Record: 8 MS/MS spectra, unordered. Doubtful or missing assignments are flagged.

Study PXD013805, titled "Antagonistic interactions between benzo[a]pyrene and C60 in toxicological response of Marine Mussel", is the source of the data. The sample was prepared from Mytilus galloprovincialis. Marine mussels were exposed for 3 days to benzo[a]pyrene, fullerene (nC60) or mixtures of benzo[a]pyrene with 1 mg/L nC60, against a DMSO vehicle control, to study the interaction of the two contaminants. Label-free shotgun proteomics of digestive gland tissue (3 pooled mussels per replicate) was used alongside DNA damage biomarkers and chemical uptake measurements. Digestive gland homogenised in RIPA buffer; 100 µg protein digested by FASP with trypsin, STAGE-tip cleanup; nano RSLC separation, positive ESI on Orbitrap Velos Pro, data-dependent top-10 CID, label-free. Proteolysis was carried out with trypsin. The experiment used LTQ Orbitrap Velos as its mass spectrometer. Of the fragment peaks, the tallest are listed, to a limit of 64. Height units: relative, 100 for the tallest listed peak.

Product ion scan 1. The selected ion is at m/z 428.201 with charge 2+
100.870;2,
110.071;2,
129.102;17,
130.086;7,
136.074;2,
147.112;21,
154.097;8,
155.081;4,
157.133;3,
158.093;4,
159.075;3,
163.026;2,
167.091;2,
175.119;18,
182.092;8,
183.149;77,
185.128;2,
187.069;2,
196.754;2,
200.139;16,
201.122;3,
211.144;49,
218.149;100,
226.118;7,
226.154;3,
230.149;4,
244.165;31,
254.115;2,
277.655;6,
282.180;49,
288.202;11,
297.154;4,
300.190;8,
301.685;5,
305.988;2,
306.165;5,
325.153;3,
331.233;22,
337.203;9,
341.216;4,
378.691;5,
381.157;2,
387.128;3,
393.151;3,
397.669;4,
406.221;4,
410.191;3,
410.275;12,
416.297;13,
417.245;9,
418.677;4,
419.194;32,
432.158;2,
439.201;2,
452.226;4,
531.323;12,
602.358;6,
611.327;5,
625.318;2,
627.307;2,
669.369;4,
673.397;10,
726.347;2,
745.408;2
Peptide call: none found

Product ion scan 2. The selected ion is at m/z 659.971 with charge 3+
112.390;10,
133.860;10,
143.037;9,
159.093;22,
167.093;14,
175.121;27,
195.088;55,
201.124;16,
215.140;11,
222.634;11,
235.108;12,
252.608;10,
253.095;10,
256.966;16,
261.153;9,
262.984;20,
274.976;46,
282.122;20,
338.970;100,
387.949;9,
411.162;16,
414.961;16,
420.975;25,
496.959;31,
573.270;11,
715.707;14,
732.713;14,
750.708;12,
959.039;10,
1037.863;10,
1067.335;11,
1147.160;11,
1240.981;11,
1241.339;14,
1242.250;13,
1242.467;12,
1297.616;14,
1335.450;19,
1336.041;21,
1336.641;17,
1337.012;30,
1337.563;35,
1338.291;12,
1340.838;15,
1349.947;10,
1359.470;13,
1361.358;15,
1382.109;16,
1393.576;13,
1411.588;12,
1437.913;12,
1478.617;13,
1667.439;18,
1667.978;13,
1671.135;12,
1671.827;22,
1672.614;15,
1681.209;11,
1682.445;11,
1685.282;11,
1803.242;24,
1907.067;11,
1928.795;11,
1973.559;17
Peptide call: no reliable match

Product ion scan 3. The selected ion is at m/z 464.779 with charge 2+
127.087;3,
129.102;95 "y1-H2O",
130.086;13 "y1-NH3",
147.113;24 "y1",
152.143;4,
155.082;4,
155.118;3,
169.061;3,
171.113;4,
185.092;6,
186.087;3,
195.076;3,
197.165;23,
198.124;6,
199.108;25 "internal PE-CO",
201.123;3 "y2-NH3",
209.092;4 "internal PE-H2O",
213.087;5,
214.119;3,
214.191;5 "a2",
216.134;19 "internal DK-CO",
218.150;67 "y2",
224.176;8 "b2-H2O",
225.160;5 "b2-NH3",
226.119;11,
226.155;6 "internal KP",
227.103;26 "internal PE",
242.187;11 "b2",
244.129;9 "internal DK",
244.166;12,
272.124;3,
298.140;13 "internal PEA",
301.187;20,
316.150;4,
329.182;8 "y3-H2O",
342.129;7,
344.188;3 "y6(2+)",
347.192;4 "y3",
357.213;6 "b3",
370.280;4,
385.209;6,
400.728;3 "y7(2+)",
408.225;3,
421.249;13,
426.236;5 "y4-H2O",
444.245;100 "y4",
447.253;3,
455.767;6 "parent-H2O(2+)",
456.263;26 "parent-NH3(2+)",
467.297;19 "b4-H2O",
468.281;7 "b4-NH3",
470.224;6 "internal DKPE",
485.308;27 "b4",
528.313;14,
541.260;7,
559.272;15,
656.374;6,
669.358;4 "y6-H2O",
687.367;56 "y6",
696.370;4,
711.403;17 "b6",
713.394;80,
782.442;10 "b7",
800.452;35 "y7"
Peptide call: KLDKPEAK - likely

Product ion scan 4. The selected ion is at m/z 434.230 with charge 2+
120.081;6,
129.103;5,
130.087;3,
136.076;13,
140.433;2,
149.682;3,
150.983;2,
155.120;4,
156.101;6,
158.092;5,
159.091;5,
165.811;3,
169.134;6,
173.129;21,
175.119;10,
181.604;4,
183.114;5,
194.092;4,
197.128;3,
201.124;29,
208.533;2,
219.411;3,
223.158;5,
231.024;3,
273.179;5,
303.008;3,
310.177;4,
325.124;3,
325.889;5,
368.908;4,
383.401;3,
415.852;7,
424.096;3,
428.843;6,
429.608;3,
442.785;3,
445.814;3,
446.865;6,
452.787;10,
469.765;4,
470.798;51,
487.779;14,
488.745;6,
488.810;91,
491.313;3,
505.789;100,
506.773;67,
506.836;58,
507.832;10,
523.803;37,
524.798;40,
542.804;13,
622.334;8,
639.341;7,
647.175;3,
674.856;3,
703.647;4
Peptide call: no reliable match

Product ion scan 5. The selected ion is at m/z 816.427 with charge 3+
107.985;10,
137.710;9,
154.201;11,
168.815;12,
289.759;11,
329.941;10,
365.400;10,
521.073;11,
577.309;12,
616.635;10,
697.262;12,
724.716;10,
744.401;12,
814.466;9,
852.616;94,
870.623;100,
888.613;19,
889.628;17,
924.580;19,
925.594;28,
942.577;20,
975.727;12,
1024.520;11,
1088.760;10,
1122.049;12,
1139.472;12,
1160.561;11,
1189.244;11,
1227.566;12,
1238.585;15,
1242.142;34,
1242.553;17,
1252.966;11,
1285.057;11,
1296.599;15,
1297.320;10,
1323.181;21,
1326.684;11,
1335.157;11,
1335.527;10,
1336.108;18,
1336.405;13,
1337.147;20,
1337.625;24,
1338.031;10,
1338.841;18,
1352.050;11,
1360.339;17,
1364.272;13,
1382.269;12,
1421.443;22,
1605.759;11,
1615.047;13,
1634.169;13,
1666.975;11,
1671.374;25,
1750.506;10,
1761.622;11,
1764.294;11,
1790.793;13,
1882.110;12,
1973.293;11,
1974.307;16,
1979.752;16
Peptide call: no reliable match

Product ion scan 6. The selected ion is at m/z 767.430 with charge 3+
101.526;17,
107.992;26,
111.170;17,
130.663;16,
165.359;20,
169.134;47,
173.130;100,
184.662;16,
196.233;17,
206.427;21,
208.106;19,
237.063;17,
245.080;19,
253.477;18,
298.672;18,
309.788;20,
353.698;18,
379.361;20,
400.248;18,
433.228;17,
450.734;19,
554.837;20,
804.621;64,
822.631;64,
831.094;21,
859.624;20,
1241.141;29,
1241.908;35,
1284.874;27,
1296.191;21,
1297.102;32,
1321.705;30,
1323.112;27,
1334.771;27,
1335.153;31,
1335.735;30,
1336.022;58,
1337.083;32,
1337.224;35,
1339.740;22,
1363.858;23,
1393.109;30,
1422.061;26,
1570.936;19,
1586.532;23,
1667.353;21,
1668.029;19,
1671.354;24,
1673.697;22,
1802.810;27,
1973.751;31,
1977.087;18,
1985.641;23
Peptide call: not identified

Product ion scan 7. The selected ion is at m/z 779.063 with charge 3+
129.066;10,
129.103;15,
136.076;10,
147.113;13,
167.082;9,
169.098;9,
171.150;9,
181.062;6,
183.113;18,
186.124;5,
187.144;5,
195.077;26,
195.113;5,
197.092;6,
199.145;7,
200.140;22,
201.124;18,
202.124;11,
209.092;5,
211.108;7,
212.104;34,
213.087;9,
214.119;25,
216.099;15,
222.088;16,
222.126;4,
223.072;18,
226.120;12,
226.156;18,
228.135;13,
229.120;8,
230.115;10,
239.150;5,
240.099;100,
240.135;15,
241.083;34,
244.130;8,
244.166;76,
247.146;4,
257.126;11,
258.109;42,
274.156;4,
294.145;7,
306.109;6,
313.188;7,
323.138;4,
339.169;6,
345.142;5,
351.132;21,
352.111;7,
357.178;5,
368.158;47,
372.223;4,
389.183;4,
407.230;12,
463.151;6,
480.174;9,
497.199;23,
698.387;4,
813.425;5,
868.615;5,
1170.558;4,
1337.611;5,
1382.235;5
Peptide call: no confident match

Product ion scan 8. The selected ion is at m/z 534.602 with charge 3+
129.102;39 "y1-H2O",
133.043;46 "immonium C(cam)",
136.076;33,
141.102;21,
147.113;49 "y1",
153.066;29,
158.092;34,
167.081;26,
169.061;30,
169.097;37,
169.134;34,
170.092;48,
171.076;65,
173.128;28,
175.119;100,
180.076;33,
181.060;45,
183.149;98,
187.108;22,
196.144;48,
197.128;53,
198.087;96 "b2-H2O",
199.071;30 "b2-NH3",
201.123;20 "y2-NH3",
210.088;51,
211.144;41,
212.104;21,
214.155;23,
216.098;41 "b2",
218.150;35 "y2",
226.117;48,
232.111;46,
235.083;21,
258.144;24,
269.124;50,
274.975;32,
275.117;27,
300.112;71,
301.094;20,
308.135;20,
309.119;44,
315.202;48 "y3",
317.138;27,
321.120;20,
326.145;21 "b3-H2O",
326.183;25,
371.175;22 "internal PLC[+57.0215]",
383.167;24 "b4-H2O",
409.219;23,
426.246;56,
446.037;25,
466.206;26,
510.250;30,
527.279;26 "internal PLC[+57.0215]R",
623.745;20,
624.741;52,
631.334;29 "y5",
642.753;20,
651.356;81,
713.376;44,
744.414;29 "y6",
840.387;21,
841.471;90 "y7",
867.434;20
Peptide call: QSQGTC[+57.0215]VPLC[+57.0215]RPAK - very likely
Elemental formula: C65H112N22O21S2; Bonds covered: 7 of 13; Protein: F5/8 type C domain-containing protein (MGAL_10B001669, A0A8B6BIE3); Organism: Mytilus galloprovincialis